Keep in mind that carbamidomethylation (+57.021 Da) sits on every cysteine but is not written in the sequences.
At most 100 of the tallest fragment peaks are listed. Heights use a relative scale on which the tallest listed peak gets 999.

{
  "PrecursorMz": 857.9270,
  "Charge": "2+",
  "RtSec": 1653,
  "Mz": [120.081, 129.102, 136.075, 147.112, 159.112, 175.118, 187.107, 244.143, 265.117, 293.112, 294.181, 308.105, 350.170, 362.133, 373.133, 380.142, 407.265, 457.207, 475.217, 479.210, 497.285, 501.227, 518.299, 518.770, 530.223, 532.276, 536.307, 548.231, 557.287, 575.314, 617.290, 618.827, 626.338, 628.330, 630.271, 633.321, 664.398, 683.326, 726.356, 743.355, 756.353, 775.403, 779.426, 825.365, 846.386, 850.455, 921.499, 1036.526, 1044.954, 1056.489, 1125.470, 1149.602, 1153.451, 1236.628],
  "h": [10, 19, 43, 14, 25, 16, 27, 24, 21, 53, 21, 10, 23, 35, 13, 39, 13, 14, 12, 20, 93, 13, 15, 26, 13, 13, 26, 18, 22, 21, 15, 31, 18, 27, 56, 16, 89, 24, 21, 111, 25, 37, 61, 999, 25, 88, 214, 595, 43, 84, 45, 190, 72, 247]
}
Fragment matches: y1 = 147.11 | y2 = 294.18 | y3 = 407.27 | y4 = 536.31 | y5 = 664.40 | y6 = 779.43 | y7 = 850.46 | y8 = 921.50 | y9 = 1036.53 | y9(2+) = 518.77 | y10 = 1149.60 | y10(2+) = 575.31 | y11 = 1236.63 | y11(2+) = 618.83 | b2 = 187.11 | b3 = 350.17 | b4 = 479.21 | y1-H2O = 129.10 | y4-H2O = 518.30 | y13-NH3(2+) = 756.35 | b5-H2O = 548.23 | a2 = 159.11 | int(YE-CO) = 265.12 | int(YE) = 293.11 | int(YES-H2O) = 362.13 | int(N(+0.98)AAD) = 373.13 | int(YES) = 380.14 | imm(F) = 120.08 | imm(Y) = 136.08
Top candidate: SVYESLN(+0.98)AADKEIFK
Confidence in the match: 99%
Molecular formula: C77H119N17O27
Calculated monoisotopic mass: 1713.8461 Da
Precursor mass error: -3.9 ppm
Explained intensity: 53%
Bond coverage: 13 of 14
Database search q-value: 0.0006
From protein: Acetohydroxy-acid reductoisomerase (PPAR00522_LOCUS1196, A0A7S0UNF4)
Residues whose order the peaks leave open: S1-V2

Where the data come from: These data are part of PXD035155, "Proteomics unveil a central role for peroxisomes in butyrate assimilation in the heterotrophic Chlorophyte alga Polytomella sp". The sample derives from Polytomella sp. SAG 198.80. Sample conditions: strain: SAG 198.80; material: cells; medium: HBP medium with butyrate (1 gC/L); time: exponential growth phase. The digesting enzyme was trypsin. The measurements were made on Q Exactive HF.